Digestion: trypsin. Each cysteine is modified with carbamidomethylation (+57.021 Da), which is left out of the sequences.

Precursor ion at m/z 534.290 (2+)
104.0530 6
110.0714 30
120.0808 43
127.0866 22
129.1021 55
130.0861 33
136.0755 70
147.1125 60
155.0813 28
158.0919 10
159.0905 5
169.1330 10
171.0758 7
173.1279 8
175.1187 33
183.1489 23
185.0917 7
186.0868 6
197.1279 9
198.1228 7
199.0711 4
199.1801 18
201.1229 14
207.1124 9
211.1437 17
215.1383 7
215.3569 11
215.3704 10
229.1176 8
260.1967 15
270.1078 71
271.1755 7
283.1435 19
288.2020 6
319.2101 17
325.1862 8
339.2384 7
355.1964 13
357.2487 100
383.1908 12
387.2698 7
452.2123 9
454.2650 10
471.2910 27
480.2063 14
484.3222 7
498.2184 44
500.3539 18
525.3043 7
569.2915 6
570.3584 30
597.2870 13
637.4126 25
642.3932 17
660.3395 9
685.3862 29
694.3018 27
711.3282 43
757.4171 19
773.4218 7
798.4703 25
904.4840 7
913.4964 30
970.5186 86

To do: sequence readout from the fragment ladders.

Given a precursor m/z of 534.290 and a charge of 2+, the neutral mass equals 1066.565 Da.

Starting from water plus a proton (19.018), the y series reads from the C-terminus:
y1 147.1125: +128.0947 = K
y2 260.1967: +113.0842 = L/I
y3 357.2487: +97.0520 = P
y4 471.2910: +114.0423 = N
y5 570.3584: +99.0674 = V
y6 685.3862: +115.0278 = D
y7 798.4703: +113.0841 = L/I
y8 913.4964: +115.0261 = D
y9 970.5186: +57.0222 = G
MH+ exceeds the last y ion by 97.05, corresponding to P

b ladder, read from the N-terminal end, beginning with a proton (1.007):
b2 155.0813: +154.0740 = possibly G + P (order not shown)
b3 270.1078: +115.0265 = D
b4 383.1908: +113.0830 = L/I
b5 498.2184: +115.0276 = D
b6 597.2870: +99.0686 = V
b7 711.3282: +114.0412 = N
Gap between the last b ion and the whole peptide (MH+, less water): 338.23 = a gap that this step does not resolve

Peptide matched to the spectrum: PGDLDVNPLK, computed mass 1066.566 Da. Caveat: nothing in these steps tells L from I.

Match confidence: 99%
Fragment ions: 147.11 y(1), 260.20 y(2), 357.25 y(3), 471.29 y(4), 570.36 y(5), 685.39 y(6), 798.47 y(7), 913.50 y(8), 970.52 y(9), 155.08 b(2), 270.11 b(3), 383.19 b(4), 498.22 b(5), 597.29 b(6), 711.33 b(7), 129.10 y(1)-18, 130.09 y(1)-17, 339.24 y(3)-18, 454.27 y(4)-17, 480.21 b(5)-18, 694.30 b(7)-17, 127.09 a(2), 355.20 a(4), 569.29 a(6), 183.15 int PL-28, 201.12 int DL-28, 211.14 int PL, 229.12 int DL, 325.19 int NPL